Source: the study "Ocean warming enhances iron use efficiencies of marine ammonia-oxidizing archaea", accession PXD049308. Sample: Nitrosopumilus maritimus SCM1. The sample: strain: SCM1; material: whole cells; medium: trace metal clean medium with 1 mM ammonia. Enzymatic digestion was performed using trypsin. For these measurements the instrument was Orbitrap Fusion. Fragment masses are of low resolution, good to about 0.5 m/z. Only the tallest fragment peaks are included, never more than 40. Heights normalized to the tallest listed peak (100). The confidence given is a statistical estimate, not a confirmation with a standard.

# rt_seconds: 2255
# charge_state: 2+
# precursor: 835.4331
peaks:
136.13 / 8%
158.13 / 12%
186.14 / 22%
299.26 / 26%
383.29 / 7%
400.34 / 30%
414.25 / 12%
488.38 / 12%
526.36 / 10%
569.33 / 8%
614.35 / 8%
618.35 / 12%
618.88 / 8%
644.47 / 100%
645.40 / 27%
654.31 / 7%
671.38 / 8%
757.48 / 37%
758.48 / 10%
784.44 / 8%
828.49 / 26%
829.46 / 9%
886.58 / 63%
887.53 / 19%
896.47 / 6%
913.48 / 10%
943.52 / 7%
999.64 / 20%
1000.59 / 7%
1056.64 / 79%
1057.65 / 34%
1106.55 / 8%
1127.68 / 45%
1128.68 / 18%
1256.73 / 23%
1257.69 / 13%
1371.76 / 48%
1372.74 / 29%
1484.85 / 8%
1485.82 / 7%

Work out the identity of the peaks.
400.34 (y3+); 644.47 (y5+); 757.48 (y6+); 886.58 (y7+); 999.64 (y8+); 1056.64 (y9+); 1127.68 (y10+); 1256.73 (y11+); 1371.76 (y12+); 1484.85 (y13+); 186.14 (b2+); 299.26 (b3+); 414.25 (b4+); 614.35 (b6+); 671.38 (b7+); 784.44 (b8+); 913.48 (b9+); 383.29 (y3-NH3+); 526.36 (b5-NH3+); 654.31 (b7-NH3+); 896.47 (b9-NH3+); 1106.55 (b11-NH3+); 158.13 (a2+ or y1-NH3+); 645.40 (y5+ 13C); 758.48 (y6+ 13C); 887.53 (y7+ 13C); 1000.59 (y8+ 13C); 1057.65 (y9+ 13C); 1128.68 (y10+ 13C); 1257.69 (y11+ 13C); 1372.74 (y12+ 13C); 1485.82 (y13+ 13C)

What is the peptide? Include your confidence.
{"NALDEAGIEIPFPQR": 0.99}

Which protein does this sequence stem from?
MscS Mechanosensitive ion channel (Nmar_0971, A9A2F6), residues 251 to 265.

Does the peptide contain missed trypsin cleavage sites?
No.

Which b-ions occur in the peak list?
b2, b3, b4, b6, b7, b8 and b9.